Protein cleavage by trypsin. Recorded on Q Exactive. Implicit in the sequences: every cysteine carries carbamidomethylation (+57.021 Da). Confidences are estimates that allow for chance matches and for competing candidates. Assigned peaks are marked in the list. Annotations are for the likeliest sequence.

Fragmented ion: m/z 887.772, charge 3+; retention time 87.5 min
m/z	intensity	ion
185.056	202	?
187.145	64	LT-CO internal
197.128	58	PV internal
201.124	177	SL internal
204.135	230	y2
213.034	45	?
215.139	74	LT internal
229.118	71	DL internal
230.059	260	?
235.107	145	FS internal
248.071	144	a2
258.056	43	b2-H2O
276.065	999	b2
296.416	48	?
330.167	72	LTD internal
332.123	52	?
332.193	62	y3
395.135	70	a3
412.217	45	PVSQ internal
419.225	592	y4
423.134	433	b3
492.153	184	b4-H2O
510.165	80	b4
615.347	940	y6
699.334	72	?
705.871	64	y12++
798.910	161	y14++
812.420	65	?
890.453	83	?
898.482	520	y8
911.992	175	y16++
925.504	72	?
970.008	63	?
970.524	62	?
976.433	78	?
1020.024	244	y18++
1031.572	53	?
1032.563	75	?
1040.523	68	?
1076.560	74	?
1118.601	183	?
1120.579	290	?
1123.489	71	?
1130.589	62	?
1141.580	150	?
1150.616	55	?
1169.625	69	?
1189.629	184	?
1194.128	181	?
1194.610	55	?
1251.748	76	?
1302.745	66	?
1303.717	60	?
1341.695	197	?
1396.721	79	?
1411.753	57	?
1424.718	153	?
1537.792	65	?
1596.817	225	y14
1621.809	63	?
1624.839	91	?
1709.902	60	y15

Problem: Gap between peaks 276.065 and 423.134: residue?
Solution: The separation is 147.069, consistent with phenylalanine (F) at residue mass 147.068.

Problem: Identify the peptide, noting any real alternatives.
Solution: CDFSLTDLLGELQRDPWPVSQGK, 0.99

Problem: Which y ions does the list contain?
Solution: y2, y3, y4, y6, y8, y12, y14, y15, y16 and y18.